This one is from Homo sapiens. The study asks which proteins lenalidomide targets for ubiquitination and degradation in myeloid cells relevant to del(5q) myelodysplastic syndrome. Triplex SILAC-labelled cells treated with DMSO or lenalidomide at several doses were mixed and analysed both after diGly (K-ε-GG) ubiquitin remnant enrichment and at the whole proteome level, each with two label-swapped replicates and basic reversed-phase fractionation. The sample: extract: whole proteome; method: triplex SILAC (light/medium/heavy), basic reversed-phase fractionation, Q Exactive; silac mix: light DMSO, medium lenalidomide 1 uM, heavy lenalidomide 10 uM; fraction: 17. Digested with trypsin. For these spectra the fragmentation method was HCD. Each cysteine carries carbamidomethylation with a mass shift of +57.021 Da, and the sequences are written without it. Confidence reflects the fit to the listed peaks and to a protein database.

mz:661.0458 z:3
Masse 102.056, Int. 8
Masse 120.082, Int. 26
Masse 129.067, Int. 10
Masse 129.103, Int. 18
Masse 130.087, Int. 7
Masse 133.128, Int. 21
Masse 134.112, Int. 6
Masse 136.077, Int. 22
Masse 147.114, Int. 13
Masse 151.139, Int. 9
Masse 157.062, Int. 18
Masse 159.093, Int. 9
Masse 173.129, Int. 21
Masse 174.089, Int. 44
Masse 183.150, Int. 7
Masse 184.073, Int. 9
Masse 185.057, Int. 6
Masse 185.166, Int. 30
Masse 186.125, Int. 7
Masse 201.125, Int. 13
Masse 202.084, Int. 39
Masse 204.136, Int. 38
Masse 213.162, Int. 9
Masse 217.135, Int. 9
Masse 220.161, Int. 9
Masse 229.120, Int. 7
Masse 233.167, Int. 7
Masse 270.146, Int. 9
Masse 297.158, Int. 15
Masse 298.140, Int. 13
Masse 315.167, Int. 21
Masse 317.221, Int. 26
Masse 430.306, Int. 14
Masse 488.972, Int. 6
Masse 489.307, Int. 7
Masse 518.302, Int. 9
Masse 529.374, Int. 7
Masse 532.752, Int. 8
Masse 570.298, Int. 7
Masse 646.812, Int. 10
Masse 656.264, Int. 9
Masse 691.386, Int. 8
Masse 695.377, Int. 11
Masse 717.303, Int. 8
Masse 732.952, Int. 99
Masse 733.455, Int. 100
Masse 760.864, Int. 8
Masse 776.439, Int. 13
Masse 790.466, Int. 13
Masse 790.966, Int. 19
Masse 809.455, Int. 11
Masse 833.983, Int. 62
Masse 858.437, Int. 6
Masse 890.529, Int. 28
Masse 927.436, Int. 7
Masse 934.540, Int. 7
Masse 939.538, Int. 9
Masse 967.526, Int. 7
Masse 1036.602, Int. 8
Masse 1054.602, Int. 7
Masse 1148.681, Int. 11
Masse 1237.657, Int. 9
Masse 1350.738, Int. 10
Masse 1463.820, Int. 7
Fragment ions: 129.103 [y1-H2O], 130.087 [y1-NH3], 147.114 [y1], 173.129 [int SL-CO], 174.089 [a2], 184.073 [b2-H2O], 185.057 [b2-NH3], 185.166 [int LV-CO], 186.125 [y2-H2O], 201.125 [int SL], 202.084 [b2], 204.136 [y2], 213.162 [int LV], 229.120 [int ID], 297.158 [b3-H2O], 298.140 [b3-NH3], 315.167 [b3], 317.221 [y3], 430.306 [y4], 529.374 [y5], 732.952 [y13^2], 733.455 [y13^2 M+1], 790.466 [y14^2], 790.966 [y14^2 M+1], 833.983 [y15^2], 890.529 [y16^2]
Hits:
1) NSLSDPNIDRINLVILGK, 99%
Mods: none | Elemental formula: C86H149N25O28 | Error: +7.7 ppm | Bonds covered: 9 of 17 | From protein: Rho GTPase-activating protein 35 (ARHGAP35, Q9NRY4) | Position in protein: 588-605 | Species: Homo sapiens | Observed mass: 1980.116 Da | Order taken from the database: N1-S2, P6-L13